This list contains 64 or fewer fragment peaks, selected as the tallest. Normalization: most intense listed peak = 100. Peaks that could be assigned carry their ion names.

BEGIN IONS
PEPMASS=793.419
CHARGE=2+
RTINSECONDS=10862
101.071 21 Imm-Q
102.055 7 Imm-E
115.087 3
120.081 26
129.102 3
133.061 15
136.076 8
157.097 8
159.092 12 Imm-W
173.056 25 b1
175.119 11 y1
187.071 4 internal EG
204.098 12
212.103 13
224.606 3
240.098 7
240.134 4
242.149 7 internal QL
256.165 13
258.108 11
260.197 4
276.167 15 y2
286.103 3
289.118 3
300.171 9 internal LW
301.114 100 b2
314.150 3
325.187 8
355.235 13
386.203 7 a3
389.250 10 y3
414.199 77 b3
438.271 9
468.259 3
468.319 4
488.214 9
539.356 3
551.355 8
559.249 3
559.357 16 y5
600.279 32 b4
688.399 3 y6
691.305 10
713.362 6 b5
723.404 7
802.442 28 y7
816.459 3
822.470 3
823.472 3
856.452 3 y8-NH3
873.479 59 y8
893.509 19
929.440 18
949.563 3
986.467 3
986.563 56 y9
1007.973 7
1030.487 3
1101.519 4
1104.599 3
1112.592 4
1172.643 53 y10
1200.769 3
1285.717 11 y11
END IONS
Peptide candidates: {"[+43.0058]-EQLWLANEGLITR": 0.99}
Mods: carbamylation on the N-terminus; Matched intensity: 66%; Species: Homo sapiens; Neutral mass: 1584.823 Da; Order taken from the database: G9-L10

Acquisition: The sample under study is from Homo sapiens. Conditions of this sample: material: cells; strain: 143B.TK- and its rho0 derivative (mixed); method: SILAC labelling, Q Exactive; silac mix: rho0 cells versus parental 143B.TK- cells. Enzyme: trypsin. Fragmentation = HCD.